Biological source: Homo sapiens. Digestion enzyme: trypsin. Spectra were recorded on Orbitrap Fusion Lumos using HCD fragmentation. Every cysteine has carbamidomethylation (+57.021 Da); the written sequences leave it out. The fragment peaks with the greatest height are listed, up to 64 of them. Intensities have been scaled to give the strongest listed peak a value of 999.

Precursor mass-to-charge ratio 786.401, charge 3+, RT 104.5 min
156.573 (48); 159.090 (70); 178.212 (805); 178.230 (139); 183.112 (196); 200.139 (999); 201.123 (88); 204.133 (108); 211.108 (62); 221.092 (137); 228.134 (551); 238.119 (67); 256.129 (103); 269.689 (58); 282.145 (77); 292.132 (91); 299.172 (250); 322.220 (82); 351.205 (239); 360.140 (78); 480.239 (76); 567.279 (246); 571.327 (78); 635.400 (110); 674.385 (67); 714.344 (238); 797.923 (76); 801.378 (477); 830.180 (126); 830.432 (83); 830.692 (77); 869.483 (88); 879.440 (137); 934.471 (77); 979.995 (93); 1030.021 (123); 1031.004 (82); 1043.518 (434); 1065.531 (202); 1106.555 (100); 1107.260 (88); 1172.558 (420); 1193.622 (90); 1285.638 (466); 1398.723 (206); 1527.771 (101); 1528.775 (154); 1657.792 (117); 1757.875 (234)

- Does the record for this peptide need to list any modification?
  Modified: yes (a diglycine remnant of ubiquitin on K13).

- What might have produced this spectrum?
  NLATTVTEEILEK(gg)SFSEFGK (99%)

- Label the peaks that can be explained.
  183.11 (internal-TV-H2O), 200.14 (a2), 201.12 (internal-TV), 204.13 (y2), 211.11 (b2-NH3), 228.13 (b2), 282.15 (b3-NH3), 299.17 (b3), 351.21 (y3), 360.14 (internal-TEE), 480.24 (y4), 567.28 (y5), 714.34 (y6), 801.38 (y7), 830.43 (b8), 879.44 (y14 2+), 1030.02 (y17 2+), 1043.52 (y8), 1065.53 (y18 2+), 1172.56 (y9), 1285.64 (y10), 1398.72 (y11), 1527.77 (y12), 1528.78 (y12 isotope), 1757.88 (y14)